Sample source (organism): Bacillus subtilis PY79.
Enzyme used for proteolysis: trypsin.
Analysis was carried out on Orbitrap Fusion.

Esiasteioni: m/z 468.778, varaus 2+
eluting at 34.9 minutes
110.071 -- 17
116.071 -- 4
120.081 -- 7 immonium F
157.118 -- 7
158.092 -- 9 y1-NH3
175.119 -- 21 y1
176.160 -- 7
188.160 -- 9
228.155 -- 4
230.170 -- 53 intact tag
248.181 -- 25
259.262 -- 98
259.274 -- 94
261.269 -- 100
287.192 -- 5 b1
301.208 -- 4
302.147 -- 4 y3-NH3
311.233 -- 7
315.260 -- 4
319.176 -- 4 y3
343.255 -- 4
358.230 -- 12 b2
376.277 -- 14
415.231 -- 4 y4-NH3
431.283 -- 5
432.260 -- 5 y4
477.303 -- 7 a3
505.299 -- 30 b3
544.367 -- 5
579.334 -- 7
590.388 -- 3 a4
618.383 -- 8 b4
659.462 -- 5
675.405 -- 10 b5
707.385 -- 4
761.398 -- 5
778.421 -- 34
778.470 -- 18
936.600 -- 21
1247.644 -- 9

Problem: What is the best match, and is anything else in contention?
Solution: [TMT6plex]-GAFLGSR
Match probability: 99%
Other possibilities: -

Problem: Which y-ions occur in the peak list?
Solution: y1, y3 and y4.